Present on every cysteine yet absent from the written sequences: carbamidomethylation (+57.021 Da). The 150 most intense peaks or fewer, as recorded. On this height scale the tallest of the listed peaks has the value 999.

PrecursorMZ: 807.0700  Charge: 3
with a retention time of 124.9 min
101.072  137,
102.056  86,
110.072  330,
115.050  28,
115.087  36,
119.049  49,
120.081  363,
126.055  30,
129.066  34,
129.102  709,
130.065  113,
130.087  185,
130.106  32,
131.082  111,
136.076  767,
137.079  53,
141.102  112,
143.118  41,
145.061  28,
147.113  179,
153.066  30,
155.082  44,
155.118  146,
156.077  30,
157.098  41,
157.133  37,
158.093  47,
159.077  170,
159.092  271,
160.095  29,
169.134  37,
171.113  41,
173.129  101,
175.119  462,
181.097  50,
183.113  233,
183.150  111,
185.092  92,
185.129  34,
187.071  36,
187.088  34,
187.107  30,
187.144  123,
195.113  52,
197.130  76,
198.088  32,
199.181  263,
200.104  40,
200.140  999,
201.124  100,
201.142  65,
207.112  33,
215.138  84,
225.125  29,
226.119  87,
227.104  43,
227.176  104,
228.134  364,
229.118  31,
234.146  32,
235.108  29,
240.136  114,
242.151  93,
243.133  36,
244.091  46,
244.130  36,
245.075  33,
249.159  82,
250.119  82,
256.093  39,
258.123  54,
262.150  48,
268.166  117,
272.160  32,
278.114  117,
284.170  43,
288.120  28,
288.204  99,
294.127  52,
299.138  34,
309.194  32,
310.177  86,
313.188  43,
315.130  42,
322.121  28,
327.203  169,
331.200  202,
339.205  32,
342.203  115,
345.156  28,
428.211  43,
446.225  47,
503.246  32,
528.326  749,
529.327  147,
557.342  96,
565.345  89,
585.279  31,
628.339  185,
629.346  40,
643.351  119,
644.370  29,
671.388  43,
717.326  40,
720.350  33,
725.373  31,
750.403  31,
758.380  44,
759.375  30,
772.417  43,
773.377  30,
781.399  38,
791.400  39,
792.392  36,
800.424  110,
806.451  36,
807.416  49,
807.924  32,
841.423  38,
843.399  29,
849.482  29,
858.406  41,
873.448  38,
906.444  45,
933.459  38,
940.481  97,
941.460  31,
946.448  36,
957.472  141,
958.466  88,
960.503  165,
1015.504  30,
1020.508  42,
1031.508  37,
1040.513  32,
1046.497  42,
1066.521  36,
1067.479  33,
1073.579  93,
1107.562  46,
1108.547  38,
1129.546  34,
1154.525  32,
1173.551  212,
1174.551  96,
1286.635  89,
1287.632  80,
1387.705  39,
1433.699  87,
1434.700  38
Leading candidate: NLVGSGSEIQFLSEAQDDPQKR picked at isotope +1 (prob. 90%)
Chemical formula: C102H164N30O38 | Explained intensity: 34% | From protein: UDP-glucuronic acid decarboxylase 1 (UXS1, Q8NBZ7) | Position in protein: 340-361 | Order taken from the database: N1-L2, G4-Q10, S13-E14, A15-Q16, P19-K21
Explained peaks: 101.072 immonium Q | 102.056 immonium E | 120.081 immonium F | 158.093 y1-NH3 | 175.119 y1 | 200.140 a2 | 201.142 a2 isotope | 226.119 int(VGS-H2O) | 228.134 b2 | 244.130 int(VGS) | 288.120 int(SEA) | 309.194 b3-H2O | 310.177 b3-NH3 | 315.130 int(AQD) | 327.203 b3 | 528.326 y4 | 529.327 y4 isotope | 643.351 y5 | 758.380 y6 | 957.472 y8 | 1046.497 y19²⁺ | 1173.551 y10 | 1174.551 y10 isotope | 1286.635 y11 | 1287.632 y11 isotope | 1433.699 y12 | 1434.700 y12 isotope

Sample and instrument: Species sampled: Homo sapiens. Sample conditions: material: primary fibroblasts; treatment: untreated control; extract: nuclear protein fraction; method: LC-MS/MS Q Exactive, data-dependent, label-free. Cleavage enzyme: trypsin. Tandem mass spectra were obtained by HCD.